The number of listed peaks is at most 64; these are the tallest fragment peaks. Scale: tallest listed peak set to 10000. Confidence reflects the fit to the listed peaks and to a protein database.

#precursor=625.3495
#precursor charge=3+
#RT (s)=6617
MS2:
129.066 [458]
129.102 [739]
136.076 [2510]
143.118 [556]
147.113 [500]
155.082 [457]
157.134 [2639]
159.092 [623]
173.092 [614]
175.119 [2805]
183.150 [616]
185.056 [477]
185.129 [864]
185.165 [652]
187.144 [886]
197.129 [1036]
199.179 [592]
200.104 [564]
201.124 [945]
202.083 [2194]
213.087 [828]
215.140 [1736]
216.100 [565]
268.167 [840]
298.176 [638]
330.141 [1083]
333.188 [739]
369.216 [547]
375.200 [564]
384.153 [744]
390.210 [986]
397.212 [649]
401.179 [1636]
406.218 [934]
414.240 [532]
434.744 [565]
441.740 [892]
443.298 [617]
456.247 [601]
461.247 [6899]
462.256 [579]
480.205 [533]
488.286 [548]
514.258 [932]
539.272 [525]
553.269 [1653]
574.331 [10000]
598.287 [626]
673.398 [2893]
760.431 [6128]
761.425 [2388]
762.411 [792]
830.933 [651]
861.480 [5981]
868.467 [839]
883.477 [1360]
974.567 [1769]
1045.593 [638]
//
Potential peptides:
* SNQALTLTALTSVLANTR, probability 0.99
Formula: C79H140N24O28; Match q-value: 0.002; Observed mass: 1873.027 Da; Residues whose order the peaks leave open: S1-N2, T6-T8, N16-T17
What each peak is: {"y1": 175.119, "y3": 390.210, "y4": 461.247, "y5": 574.331, "y6": 673.398, "y7": 760.431, "y8": 861.480, "y9": 974.567, "y10": 1045.593, "b2": 202.083, "b3": 330.141, "b4": 401.179, "b5": 514.258, "b2-17": 185.056, "b4-17": 384.153, "b6-17": 598.287, "int TA-18": 155.082, "int AL-28": 157.134, "int TA": 173.092, "int AL": 185.129, "int LT-28": 187.144, "int LT-18": 197.129, "int QA": 200.104, "int LT": 215.140, "int NT": 216.100}

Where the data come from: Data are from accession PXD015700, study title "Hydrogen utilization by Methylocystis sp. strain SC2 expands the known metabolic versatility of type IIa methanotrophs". The origin of the sample is Methylocystis hydrogenophila. The study tests whether the type IIa methanotroph Methylocystis sp. strain SC2 can use hydrogen together with methane to raise biomass and protein yield. Cultures were grown at different CH4/O2 ratios with or without added H2, and their proteomes were compared by label-free proteomics. The sample: strain: SC2; material: cells. Proteins were digested with trypsin. Which instrument? Q Exactive.